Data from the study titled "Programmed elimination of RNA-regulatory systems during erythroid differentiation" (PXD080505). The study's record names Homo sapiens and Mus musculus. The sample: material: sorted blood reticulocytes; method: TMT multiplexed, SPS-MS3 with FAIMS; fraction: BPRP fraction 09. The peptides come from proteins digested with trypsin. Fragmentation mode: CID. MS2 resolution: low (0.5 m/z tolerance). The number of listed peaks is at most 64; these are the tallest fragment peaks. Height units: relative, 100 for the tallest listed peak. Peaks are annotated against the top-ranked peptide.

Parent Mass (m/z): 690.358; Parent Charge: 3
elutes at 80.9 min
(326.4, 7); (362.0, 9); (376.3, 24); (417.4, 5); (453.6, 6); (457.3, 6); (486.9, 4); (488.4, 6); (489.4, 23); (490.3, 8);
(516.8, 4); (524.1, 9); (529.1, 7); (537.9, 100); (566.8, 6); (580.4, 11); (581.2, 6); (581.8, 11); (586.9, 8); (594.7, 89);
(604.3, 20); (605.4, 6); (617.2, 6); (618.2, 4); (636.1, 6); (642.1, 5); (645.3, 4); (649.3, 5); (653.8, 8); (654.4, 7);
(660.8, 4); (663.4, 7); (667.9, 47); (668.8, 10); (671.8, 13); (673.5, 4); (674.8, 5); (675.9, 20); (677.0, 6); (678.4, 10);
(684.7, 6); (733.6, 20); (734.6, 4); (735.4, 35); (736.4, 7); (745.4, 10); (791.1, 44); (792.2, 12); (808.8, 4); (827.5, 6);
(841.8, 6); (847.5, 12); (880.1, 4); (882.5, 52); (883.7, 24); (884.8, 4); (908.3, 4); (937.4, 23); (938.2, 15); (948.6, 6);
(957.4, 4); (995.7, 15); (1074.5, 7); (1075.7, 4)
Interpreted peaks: 376.3 is y1 +K[+229.1629] | 489.4 is y2 +I | 604.3 is y3 +D | 735.4 is y4 +M | 882.5 is y5 +F | 995.7 is y6 +L | 566.8 is y7(2+) +H | 645.3 is b3 +[+229.1629]-DWN | 937.4 is b5 +YE | 1074.5 is b6 +H | 537.9 is b6(2+) | 594.7 is b7(2+) +L | 667.9 is b8(2+) +F | 733.6 is b9(2+) +M | 791.1 is b10(2+) +D | 847.5 is b11(2+) +I | 617.2 is a3 | 490.3 is y2+i | 605.4 is y3+i | 736.4 is y4+i | 883.7 is y5+i | 938.2 is b5+i | 1075.7 is b6+i
Rank 1: [+229.1629]-DWNYEHLFMDIK[+229.1629], 99%
Modifications: a TMT 6/10/11-plex tag on the N-terminus and a TMT 6/10/11-plex tag on K12
Chemical formula: C91[13C]8H143N19[15N]2O25S
Matched intensity: 67%
Bond coverage: 8 of 11
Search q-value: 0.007
Measured neutral mass: 2068.052 Da
Stretches of unproven order: D1-N3, Y4-E5